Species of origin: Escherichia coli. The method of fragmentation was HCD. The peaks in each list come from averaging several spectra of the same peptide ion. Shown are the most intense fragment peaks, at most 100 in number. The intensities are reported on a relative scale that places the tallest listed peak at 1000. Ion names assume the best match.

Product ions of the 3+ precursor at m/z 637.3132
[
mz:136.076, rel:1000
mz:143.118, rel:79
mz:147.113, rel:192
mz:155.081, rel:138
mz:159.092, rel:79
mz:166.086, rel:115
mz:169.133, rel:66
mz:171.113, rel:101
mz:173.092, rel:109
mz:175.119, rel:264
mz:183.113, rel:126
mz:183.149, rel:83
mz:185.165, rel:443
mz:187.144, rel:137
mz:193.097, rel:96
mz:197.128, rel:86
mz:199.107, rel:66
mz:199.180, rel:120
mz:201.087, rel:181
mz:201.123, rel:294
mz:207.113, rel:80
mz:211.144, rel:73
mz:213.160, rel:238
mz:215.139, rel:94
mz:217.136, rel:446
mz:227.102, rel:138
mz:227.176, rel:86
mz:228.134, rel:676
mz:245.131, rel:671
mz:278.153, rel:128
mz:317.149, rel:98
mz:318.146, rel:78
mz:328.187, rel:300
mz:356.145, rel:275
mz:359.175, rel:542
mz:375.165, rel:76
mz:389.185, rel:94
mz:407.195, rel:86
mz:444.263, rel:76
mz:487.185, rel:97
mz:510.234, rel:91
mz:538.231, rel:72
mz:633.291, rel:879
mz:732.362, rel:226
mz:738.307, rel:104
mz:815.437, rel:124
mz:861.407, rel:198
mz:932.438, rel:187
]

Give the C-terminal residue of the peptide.
Lysine, K.

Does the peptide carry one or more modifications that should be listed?
No, none.

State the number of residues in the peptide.
It contains 17 residues.

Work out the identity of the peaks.
147.113 is y1 +K | 278.153 is y2 +M | 407.195 is y3 +E | 633.291 is y5 +PE | 317.149 is y5^2 | 732.362 is y6 +V | 861.407 is y7 +E | 932.438 is y8 +A | 213.160 is b2 +LV | 328.187 is b3 +D | 815.437 is b8 | 389.185 is y3-H2O | 185.165 is a2 | 155.081 is int PG | 169.133 is int VP-CO | 173.092 is int AE-CO | 183.149 is int LP-CO | 197.128 is int VP | 199.107 is int PE-CO | 201.087 is int AE | 211.144 is int LP | 227.102 is int PE | 318.146 is int PGY | 356.145 is int PEE | 375.165 is int PGYG | 487.185 is int PEEM | 538.231 is int PGYGY | 136.076 is immonium Y

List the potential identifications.
* LVDLPGYGYAEVPEEMK: 99%

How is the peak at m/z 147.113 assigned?
Peak at m/z 147.113, assigned y1: the last residue (K), charge 1+.

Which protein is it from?
Probable GTP-binding protein EngB (engB, P0A6P7), residues 76 to 92.

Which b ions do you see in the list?
b2, b3 and b8.